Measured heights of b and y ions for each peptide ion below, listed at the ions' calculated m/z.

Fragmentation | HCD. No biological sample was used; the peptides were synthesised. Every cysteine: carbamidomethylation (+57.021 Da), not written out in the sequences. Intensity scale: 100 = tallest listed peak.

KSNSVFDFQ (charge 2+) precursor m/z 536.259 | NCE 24
147.076 <100> <y(1)+>
216.134 <1> <b(2)+>
294.145 <38> <y(2)+>
330.177 <3> <b(3)+>
332.177 <1> <b(6)++>
389.690 <5> <b(7)++>
409.172 <9> <y(3)+>
417.209 <4> <b(4)+>
463.224 <3> <b(8)++>
516.278 <30> <b(5)+>
556.240 <18> <y(4)+>
655.309 <2> <y(5)+>
663.346 <19> <b(6)+>
742.341 <1> <y(6)+>
778.373 <44> <b(7)+>
856.384 <1> <y(7)+>
925.441 <47> <b(8)+>

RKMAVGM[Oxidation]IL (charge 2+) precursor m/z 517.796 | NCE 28
132.102 <17> <y(1)+>
245.186 <39> <y(2)+>
285.203 <4> <b(2)+>
395.707 <81> <b(7)++>
452.249 <100> <b(8)++>
487.281 <9> <b(4)+>
586.349 <31> <b(5)+>
643.371 <12> <b(6)+>
790.406 <80> <b(7)+>
903.490 <12> <b(8)+>

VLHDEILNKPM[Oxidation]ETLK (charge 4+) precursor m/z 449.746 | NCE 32
147.113 <22> <y(1)+>
213.160 <2> <b(2)+>
233.126 <5> <b(4)++>
260.197 <6> <y(2)+>
297.648 <6> <b(5)++>
350.219 <16> <b(3)+>
361.245 <8> <y(3)+>
363.871 <2> <y(9)+++>
367.691 <13> <y(6)++>
431.739 <18> <y(7)++>
465.246 <23> <b(4)+>
488.760 <42> <y(8)++>
490.287 <5> <y(4)+>
528.608 <28> <y(13)+++>
545.302 <48> <y(9)++>
566.303 <31> <y(14)+++>
594.288 <81> <b(5)+>
601.844 <5> <y(10)++>
637.323 <4> <y(5)+>
666.366 <4> <y(11)++>
707.372 <27> <b(6)+>
723.879 <16> <y(12)++>
734.375 <100> <y(6)+>
792.409 <2> <y(13)++>
820.456 <1> <b(7)+>
862.470 <11> <y(7)+>
976.513 <7> <y(8)+>
1089.597 <2> <y(9)+>

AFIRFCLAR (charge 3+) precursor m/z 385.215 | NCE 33
175.119 <32> <y(1)+>
219.113 <5> <b(2)+>
246.156 <5> <y(2)+>
359.240 <5> <y(3)+>
411.724 <17> <y(6)++>
468.266 <100> <y(7)++>
488.298 <1> <b(4)+>
519.271 <8> <y(4)+>
541.800 <38> <y(8)++>
666.339 <23> <y(5)+>
908.481 <2> <b(7)+>

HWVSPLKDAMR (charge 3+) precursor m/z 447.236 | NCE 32
175.119 <31> <y(1)+>
255.627 <6> <b(4)++>
306.159 <4> <y(2)+>
310.663 <7> <y(5)++>
324.146 <33> <b(2)+>
377.197 <43> <y(3)+>
415.731 <17> <y(7)++>
423.214 <15> <b(3)+>
459.247 <15> <y(8)++>
482.256 <3> <b(8)++>
492.223 <100> <y(4)+>
508.781 <14> <y(9)++>
510.246 <49> <b(4)+>
601.821 <5> <y(10)++>
607.299 <3> <b(5)+>
620.318 <53> <y(5)+>
720.383 <6> <b(6)+>
733.403 <12> <y(6)+>
830.455 <11> <y(7)+>
917.487 <13> <y(8)+>
1016.556 <1> <y(9)+>

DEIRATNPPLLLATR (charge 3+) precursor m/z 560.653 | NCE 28
175.119 <17> <y(1)+>
245.077 <4> <b(2)+>
276.167 <3> <y(2)+>
347.204 <17> <y(3)+>
392.258 <9> <y(7)++>
400.698 <9> <b(7)++>
440.784 <100> <y(8)++>
449.225 <13> <b(8)++>
460.288 <32> <y(4)+>
497.751 <11> <b(9)++>
548.330 <5> <y(10)++>
554.293 <12> <b(10)++>
573.372 <32> <y(5)+>
610.835 <3> <b(11)++>
661.899 <5> <y(12)++>
686.347 <3> <b(6)+>
686.456 <21> <y(6)+>
718.441 <4> <y(13)++>
783.509 <47> <y(7)+>
800.390 <84> <b(7)+>
880.561 <10> <y(8)+>
1107.579 <5> <b(10)+>

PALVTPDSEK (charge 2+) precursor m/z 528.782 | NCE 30
147.113 <32> <y(1)+>
169.097 <100> <b(2)+>
276.155 <4> <y(2)+>
282.181 <64> <b(3)+>
363.187 <13> <y(3)+>
381.250 <17> <b(4)+>
480.256 <9> <y(9)++>
482.297 <9> <b(5)+>
575.267 <57> <y(5)+>
676.315 <67> <y(6)+>
694.377 <9> <b(7)+>
775.383 <55> <y(7)+>
888.467 <76> <y(8)+>
959.504 <45> <y(9)+>

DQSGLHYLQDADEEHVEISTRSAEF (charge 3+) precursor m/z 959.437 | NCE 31
166.086 <3> <y(1)+>
244.093 <21> <b(2)+>
331.125 <5> <b(3)+>
388.146 <9> <b(4)+>
501.230 <5> <b(5)+>
609.299 <4> <y(5)+>
702.841 <5> <y(12)++>
710.347 <9> <y(6)+>
767.363 <6> <y(13)++>
797.379 <39> <y(7)+>
801.339 <22> <b(14)++>
801.353 <22> <b(7)+>
860.395 <12> <y(15)++>
869.869 <27> <b(15)++>
910.463 <41> <y(8)+>
914.437 <15> <b(8)+>
917.908 <4> <y(16)++>
919.403 <10> <b(16)++>
981.937 <6> <y(17)++>
983.924 <17> <b(17)++>
1038.479 <22> <y(18)++>
1039.505 <100> <y(9)+>
1042.495 <11> <b(9)+>
1120.011 <20> <y(19)++>
1138.574 <60> <y(10)+>
1157.522 <9> <b(10)+>
1188.541 <16> <y(20)++>
1228.559 <8> <b(11)+>
1275.633 <20> <y(11)+>
1343.586 <12> <b(12)+>
1404.675 <8> <y(12)+>
1472.629 <10> <b(13)+>
1533.718 <5> <y(13)+>
1601.671 <19> <b(14)+>
1962.868 <3> <y(17)+>

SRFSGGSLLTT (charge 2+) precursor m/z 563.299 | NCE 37
120.066 <24> <y(1)+>
221.113 <34> <y(2)+>
244.140 <3> <b(2)+>
340.162 <2> <b(7)++>
391.209 <1> <b(3)+>
396.704 <3> <b(8)++>
478.241 <2> <b(4)+>
503.769 <5> <b(10)++>
535.262 <3> <b(5)+>
592.284 <5> <b(6)+>
679.316 <50> <b(7)+>
792.400 <100> <b(8)+>
905.484 <46> <b(9)+>
1006.532 <4> <b(10)+>